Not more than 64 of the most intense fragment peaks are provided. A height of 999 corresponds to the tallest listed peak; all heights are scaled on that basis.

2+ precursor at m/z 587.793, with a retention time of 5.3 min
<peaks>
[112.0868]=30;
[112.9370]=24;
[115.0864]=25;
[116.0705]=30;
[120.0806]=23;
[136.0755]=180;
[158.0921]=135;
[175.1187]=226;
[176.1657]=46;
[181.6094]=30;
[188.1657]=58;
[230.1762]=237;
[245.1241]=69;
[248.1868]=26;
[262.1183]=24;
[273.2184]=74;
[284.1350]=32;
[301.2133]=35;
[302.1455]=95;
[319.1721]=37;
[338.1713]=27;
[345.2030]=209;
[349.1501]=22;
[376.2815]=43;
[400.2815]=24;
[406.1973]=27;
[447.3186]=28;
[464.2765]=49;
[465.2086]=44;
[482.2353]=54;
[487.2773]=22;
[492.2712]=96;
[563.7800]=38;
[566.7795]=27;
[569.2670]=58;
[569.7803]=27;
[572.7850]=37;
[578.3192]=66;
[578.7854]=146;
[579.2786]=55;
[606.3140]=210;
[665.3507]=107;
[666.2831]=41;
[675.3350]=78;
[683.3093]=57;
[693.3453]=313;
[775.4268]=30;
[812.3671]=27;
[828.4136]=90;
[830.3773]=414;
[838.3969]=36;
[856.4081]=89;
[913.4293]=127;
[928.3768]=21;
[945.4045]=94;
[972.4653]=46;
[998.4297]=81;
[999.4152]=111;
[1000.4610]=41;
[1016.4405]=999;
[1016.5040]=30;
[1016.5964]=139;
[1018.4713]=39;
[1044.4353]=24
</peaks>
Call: [+229.1629]-DFNSYGSR, 99%
Formula: C48[13C]4H76N13[15N]O17; Monoisotopic mass: 1173.5617 Da; Explained intensity: 57%; Cleavages seen: 7 of 7; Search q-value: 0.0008; Organism: Escherichia coli; Precursor neutral mass: 1173.571 Da
Fragment annotation: 830.3773 y7, 693.3453 b4, 175.1187 y1, 606.3140 b3, 345.2030 b1, 136.0755 Y immonium, 578.7854 parent-H2O 2+, 158.0921 y1-NH3, 913.4293 b6, 665.3507 a4, 492.2712 b2, 302.1455 y3-NH3, 828.4136 a5, 856.4081 b5, 675.3350 b4-H2O, 245.1241 y2-NH3, 578.3192 a3, 569.2670 y5, 683.3093 y6, 579.2786 parent-NH3 2+, 482.2353 y4, 464.2765 a2, 972.4653 a7, 465.2086 y4-NH3, 666.2831 y6-NH3, 1000.4610 b7, 319.1721 y3, 838.3969 b5-H2O, 112.0868 R-NH3 immonium, 812.3671 y7-H2O, 262.1183 int(FN), 120.0806 F immonium, 349.1501 int(FNS)

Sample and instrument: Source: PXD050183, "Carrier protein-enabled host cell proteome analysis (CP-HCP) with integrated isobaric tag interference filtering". Sample organism: Escherichia coli. Sample details: strain: DH5-alpha; material: cell lysate digest; medium: LB broth. The digest was prepared with trypsin. Acquisition details: instrument Orbitrap Fusion, fragmentation HCD.